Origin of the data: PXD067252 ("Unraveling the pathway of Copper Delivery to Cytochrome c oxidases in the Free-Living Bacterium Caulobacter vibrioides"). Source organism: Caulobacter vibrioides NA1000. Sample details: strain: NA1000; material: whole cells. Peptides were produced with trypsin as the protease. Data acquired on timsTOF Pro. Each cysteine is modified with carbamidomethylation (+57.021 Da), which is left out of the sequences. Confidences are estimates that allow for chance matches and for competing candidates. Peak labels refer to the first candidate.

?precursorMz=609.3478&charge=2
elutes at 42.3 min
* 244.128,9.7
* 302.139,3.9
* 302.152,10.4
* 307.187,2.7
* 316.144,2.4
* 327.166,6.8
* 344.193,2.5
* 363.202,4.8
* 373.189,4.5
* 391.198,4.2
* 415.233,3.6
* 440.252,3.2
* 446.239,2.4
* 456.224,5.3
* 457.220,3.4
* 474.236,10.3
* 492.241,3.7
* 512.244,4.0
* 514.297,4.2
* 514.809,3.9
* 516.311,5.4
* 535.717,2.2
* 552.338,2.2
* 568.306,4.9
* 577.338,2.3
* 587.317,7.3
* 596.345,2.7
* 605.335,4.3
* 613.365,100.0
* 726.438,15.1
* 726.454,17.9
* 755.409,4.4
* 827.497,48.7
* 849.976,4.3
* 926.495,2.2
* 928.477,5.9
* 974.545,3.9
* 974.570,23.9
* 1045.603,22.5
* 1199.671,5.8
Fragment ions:
y4: 516.31
y5: 613.37
y5^2: 307.19
y6: 726.45
y7: 827.50
y8: 974.57
y9: 1045.60
b3: 244.13
b4: 391.20
b5: 492.24
b6: 605.34
y5-NH3: 596.35
y9-H2O^2: 514.30
b4-H2O: 373.19
b5-H2O: 474.24
b6-H2O: 587.32
a4: 363.20
Leading candidate: TAAFTLPLIDR 0.99
Molecular formula: C56H92N14O16
Calculated monoisotopic mass: 1216.6816 Da
Precursor error: -0.4 ppm
Cleavages seen: 6 of 10
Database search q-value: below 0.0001
Protein's organism: Caulobacter vibrioides
Residues the ladder does not order: T1-A2, L8-R11